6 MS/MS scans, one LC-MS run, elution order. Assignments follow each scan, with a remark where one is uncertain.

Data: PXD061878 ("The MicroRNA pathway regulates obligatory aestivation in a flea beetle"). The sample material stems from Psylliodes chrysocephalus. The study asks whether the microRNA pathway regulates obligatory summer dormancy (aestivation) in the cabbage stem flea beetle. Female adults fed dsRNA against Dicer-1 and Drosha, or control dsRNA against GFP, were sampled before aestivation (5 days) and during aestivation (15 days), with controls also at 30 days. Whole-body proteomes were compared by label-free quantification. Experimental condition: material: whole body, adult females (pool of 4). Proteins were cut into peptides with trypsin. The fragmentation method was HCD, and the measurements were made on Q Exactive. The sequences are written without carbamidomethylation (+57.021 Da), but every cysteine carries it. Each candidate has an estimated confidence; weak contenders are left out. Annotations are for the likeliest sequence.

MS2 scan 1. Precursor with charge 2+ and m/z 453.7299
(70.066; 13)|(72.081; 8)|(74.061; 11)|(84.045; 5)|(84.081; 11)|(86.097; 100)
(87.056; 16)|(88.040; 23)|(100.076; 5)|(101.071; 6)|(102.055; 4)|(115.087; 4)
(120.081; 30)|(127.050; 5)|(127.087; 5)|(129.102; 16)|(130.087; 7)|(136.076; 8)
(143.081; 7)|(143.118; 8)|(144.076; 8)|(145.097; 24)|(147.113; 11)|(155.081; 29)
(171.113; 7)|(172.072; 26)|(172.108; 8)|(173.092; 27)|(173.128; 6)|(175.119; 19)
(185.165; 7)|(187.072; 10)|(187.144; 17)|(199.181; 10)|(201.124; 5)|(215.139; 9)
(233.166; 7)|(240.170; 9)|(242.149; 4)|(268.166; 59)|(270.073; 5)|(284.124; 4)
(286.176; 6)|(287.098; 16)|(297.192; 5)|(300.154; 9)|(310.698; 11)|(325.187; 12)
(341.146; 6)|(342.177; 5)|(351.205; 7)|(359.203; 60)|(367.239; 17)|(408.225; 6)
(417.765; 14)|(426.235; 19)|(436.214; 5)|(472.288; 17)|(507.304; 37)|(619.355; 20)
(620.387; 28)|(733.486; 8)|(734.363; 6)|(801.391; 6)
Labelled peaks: 70.066 P immonium | 86.097 L/I immonium | 87.056 a1 | 88.040 D immonium | 120.081 F immonium | 144.076 a2 | 172.072 b2 | 175.119 y1 | 270.073 b3-NH3 | 287.098 b3 | 342.177 y3-NH3 | 359.203 y3 | 472.288 y4 | 619.355 y5
Sequence: NGDFLPSR at M+1
Probability correct: 95%
Lower-ranked matches: none
Bond coverage: 5 of 7

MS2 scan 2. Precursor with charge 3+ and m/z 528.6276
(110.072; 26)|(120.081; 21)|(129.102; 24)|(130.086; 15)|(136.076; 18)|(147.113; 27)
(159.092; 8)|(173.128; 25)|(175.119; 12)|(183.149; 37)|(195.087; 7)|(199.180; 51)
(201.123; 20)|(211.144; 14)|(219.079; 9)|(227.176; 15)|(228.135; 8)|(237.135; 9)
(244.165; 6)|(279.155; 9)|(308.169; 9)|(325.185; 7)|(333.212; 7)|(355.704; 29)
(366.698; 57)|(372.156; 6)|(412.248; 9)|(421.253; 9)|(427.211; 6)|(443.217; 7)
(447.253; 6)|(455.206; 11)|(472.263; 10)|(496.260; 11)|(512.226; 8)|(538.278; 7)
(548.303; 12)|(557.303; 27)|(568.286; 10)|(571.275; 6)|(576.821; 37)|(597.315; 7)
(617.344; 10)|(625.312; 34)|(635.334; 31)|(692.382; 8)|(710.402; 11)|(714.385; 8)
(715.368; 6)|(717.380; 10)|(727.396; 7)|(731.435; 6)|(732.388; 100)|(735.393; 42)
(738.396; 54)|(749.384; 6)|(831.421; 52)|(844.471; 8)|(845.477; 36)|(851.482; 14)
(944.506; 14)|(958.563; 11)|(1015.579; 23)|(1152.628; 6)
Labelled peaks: 110.072 H immonium | 129.102 y1-H2O | 130.086 y1-NH3 | 147.113 y1 | 173.128 a2 | 183.149 internal-LP-CO | 195.087 internal-HG | 199.180 internal-LL-CO | 201.123 b2 | 211.144 internal-LP | 219.079 internal-SM | 227.176 internal-LL | 237.135 internal-VH | 333.212 y3 | 366.698 y7++ | 421.253 internal-HGLL | 447.253 y4 | 455.206 internal-SMVH | 548.303 y5 | 568.286 b5 | 576.821 y11++ | 597.315 a6 | 617.344 y12-H2O++ | 625.312 b6 | 635.334 y6 | 710.402 a7 | 714.385 y7-H2O | 715.368 y7-NH3 | 732.388 y7 | 735.393 y14++ | 738.396 b7 | 845.477 y8 | 851.482 b8 | 958.563 y9 | 1015.579 y10 | 1152.628 y11
Sequence: ISMVHGLLPSTNSVK at M+1
Probability correct: 99%
Lower-ranked matches: none
Bond coverage: 12 of 14

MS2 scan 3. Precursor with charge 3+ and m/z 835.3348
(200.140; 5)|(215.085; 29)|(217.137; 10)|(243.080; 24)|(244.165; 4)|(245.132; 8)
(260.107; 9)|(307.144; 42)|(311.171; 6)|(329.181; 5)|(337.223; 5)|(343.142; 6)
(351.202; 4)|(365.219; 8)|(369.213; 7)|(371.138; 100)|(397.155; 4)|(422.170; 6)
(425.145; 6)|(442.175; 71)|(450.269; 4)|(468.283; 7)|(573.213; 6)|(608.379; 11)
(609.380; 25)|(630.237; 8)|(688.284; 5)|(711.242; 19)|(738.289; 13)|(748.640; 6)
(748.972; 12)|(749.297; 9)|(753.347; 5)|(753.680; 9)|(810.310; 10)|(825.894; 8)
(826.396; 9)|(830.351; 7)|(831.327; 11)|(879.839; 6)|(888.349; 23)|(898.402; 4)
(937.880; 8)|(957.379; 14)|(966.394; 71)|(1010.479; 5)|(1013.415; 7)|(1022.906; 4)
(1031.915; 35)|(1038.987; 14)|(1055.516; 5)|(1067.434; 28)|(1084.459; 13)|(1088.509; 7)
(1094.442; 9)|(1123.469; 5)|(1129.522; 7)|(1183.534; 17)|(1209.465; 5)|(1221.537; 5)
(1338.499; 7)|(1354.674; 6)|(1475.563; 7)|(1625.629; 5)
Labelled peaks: 260.107 b2 | 307.144 y2 | 343.142 a3 | 371.138 b3 | 422.170 y3 | 425.145 b4-NH3 | 442.175 b4 | 573.213 b5 | 630.237 b6 | 711.242 y5 | 738.289 y11++ | 748.972 y18+++ | 810.310 y6 | 831.327 y12++ | 879.839 y13-NH3++ | 888.349 y13++ | 937.880 y14++ | 957.379 y7 | 966.394 y15++ | 1022.906 y16-H2O++ | 1031.915 y16++ | 1067.434 y17++ | 1094.442 y8 | 1209.465 y9 | 1338.499 y10 | 1475.563 y11
Sequence: CVQ(-nh3)AMGVNWHEDHFVCEDCK
Probability correct: 75%
Lower-ranked matches: none

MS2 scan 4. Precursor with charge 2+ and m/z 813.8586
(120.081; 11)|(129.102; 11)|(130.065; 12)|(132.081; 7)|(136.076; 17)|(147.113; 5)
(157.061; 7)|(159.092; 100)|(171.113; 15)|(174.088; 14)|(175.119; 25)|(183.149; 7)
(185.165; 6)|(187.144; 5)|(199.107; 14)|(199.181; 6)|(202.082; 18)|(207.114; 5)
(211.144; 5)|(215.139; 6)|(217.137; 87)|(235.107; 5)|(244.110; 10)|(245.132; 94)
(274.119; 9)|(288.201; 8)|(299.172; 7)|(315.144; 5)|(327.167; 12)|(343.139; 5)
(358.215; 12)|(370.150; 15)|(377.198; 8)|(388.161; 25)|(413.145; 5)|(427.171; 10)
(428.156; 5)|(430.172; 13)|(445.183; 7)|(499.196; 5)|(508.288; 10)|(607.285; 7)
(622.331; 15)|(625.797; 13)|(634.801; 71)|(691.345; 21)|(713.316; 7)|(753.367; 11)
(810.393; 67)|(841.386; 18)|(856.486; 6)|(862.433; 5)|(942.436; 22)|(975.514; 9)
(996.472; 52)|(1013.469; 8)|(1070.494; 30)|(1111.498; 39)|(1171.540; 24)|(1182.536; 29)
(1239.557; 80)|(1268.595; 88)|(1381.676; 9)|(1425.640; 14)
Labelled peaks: 136.076 Y immonium | 159.092 W immonium | 174.088 a2 | 175.119 y1 | 202.082 b2 | 244.110 internal-WG | 274.119 internal-SW | 288.201 y2 | 315.144 internal-WGA | 370.150 b3-H2O | 388.161 b3 | 427.171 b4-H2O | 428.156 b4-NH3 | 430.172 internal-WGAD | 445.183 b4 | 499.196 b5-NH3 | 508.288 y4 | 622.331 y5 | 713.316 y12++ | 753.367 y6 | 810.393 y7 | 996.472 y8 | 1111.498 y9 | 1182.536 y10 | 1239.557 y11 | 1425.640 y12
Sequence: NSWGADWGMNGYLR
Probability correct: 75%
Lower-ranked matches: none

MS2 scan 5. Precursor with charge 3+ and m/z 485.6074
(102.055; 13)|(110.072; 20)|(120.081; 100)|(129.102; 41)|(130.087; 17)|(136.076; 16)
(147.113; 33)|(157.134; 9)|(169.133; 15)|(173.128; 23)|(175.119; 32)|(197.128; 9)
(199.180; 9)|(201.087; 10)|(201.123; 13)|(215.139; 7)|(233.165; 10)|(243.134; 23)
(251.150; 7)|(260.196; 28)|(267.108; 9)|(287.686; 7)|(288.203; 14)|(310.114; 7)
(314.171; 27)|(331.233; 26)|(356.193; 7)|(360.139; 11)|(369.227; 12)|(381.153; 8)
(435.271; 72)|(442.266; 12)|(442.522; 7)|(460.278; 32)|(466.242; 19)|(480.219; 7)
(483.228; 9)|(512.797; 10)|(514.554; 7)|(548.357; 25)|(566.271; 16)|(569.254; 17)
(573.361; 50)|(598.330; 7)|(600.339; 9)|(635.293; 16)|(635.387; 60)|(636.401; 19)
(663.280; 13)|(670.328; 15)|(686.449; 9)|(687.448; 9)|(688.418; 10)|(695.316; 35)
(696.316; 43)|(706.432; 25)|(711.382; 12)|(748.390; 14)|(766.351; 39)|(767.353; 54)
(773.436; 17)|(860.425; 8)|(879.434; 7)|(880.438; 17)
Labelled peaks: 102.055 E immonium | 120.081 F immonium | 175.119 y1 | 288.203 y2 | 314.171 internal-ELA | 360.139 internal-TEE | 435.271 y3 | 548.357 y4 | 635.387 y5 | 688.418 y6-H2O | 706.432 y6 | 748.390 b6
Sequence: FKTEELASLFLR at M+1
Probability correct: 99%
Lower-ranked matches: none
Bond coverage: 6 of 11

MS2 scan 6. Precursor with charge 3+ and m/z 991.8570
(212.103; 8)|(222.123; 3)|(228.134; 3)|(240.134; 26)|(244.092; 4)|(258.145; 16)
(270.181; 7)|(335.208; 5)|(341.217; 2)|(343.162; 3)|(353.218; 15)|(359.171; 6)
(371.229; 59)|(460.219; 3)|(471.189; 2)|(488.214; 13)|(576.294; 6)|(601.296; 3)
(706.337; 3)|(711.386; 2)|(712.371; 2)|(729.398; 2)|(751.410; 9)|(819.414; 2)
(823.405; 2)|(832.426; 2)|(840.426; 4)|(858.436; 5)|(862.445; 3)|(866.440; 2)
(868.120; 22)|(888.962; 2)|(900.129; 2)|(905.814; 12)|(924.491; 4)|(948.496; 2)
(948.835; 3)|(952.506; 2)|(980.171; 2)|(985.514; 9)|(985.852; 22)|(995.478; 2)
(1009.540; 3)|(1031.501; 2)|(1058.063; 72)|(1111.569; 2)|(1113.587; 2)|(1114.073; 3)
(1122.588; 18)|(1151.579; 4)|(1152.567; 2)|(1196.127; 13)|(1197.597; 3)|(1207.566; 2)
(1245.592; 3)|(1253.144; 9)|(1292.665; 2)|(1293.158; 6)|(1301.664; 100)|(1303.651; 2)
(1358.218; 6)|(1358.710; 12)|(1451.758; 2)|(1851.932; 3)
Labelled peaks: 212.103 internal-PN | 228.134 internal-QV | 240.134 b2-H2O | 258.145 b2 | 341.217 internal-LQV | 353.218 b3-H2O | 359.171 internal-PNF | 371.229 b3 | 488.214 internal-PNFE | 576.294 y9++ | 711.386 b6-H2O | 712.371 b6-NH3 | 729.398 b6 | 751.410 y6 | 832.426 y14++ | 840.426 b7-H2O | 858.436 b7 | 866.440 y7 | 868.120 y23+++ | 888.962 y15++ | 905.814 y24+++ | 924.491 y16++ | 985.514 p-H2O+++ | 985.852 p-NH3+++ | 995.478 y8 | 1009.540 y18++ | 1058.063 y19++ | 1111.569 b20++ | 1113.587 y20-H2O++ | 1114.073 y20-NH3++ | 1122.588 y20++ | 1151.579 y9 | 1196.127 y21++ | 1253.144 y22++ | 1293.158 y23-NH3++ | 1301.664 y23++ | 1358.218 y24++ | 1358.710 y24++ isotope
Sequence: EKLPNFEPGLAILQVGDREDSNVYIR at M+1
Probability correct: 99%
Lower-ranked matches: none
Bond coverage: 14 of 25